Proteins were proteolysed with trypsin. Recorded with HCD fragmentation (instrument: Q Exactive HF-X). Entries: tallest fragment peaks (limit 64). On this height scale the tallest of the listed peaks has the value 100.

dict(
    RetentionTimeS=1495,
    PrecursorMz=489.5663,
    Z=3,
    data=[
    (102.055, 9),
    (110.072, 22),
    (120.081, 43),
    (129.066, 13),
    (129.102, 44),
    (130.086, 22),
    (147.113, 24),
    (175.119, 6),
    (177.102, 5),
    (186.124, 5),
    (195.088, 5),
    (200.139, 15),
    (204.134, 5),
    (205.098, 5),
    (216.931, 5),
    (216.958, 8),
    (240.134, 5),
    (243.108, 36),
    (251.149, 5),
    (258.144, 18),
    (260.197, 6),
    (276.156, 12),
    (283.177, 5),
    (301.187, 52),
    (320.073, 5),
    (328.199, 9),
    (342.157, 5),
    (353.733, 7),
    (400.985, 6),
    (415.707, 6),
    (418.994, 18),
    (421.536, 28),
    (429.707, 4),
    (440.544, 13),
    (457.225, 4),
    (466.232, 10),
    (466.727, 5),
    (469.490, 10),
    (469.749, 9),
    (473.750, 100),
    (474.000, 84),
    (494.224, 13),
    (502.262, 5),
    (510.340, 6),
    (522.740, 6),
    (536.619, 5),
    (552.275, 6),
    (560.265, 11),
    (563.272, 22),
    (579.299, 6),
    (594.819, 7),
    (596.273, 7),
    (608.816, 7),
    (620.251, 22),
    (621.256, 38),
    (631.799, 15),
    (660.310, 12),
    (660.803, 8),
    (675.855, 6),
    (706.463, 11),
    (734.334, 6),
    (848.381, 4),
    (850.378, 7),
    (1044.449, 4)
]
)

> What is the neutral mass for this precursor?
1465.677 Da, where the mass equals 3 times (m/z − 1.00728).

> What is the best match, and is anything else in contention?
FGHGRFQTMEEK
Confidence in the match: very high, 99%

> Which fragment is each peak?
102.055 imm E
110.072 imm H
120.081 imm F
129.102 y1-H2O+
130.086 y1-NH3+
147.113 y1+
177.102 a2+
205.098 b2+
258.144 y2-H2O+
276.156 y2+
342.157 b3+
415.707 b7++
421.536 y10+++
440.544 y11+++
457.225 b8-H2O++
466.232 b8++
563.272 y9++
596.273 b10++
631.799 y10++
660.310 y11++